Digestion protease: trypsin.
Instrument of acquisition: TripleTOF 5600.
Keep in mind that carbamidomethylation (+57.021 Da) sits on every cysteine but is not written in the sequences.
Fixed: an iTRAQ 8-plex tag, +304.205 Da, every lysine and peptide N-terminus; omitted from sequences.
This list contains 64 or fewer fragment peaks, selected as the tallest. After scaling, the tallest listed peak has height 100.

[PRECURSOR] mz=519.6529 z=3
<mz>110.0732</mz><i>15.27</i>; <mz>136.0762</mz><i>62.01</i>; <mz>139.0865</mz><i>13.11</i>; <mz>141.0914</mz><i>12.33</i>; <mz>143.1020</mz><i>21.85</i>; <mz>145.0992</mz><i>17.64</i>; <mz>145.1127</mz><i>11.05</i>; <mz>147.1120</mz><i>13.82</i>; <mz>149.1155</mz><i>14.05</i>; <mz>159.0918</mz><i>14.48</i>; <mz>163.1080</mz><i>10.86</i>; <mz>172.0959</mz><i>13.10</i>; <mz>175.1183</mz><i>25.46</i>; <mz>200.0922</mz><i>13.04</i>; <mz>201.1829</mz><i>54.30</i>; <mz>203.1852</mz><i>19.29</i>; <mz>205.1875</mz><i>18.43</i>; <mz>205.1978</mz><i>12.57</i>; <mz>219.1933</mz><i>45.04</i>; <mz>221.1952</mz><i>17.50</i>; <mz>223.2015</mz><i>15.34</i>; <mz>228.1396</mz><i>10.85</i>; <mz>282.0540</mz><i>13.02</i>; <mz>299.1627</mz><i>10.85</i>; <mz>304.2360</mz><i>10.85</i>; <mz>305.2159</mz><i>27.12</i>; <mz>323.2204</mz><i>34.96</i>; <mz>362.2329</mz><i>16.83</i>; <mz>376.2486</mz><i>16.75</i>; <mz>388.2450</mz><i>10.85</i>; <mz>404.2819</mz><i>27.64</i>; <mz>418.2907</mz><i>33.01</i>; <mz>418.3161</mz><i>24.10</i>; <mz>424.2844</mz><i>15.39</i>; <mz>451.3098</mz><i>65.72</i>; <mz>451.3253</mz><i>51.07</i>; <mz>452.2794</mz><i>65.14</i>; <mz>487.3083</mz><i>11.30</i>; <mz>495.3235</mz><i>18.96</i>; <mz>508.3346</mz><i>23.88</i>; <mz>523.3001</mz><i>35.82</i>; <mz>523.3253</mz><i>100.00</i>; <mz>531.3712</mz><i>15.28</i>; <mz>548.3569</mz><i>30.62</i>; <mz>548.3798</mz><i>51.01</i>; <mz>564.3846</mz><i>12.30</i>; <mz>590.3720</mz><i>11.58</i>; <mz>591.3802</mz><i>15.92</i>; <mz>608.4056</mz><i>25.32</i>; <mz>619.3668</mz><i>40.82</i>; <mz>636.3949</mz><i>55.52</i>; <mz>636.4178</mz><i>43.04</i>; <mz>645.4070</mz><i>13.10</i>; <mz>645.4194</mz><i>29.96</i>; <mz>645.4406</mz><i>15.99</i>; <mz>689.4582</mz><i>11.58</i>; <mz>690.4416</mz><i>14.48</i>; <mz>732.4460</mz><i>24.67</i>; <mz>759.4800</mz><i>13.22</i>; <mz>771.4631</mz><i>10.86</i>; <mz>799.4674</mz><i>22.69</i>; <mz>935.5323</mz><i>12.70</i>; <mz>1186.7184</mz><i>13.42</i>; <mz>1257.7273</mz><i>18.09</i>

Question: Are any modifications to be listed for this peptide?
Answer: No modification to report.

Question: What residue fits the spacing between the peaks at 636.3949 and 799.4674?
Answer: The difference is 163.0725, which corresponds to tyrosine (Y), residue mass 163.0633.

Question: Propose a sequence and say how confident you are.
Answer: FAIYLPPK - fairly high

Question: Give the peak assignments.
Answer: y(1)+ +K 451.3253, y(2)+ +P 548.3798, y(3)+ +P 645.4194, y(3)++ 323.2204, b(1)+ +F 452.2794, b(2)+ +A 523.3253, b(3)+ +I 636.3949, b(4)+ +Y 799.4674, a(1)+ 424.2844, a(2)+ 495.3235, a(3)+ 608.4056, imm(Y) 136.0762, cleaved tag 305.2159

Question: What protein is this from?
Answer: S-formylglutathione hydrolase (ESD, A0ABI7ZFB1), residues 32 to 39.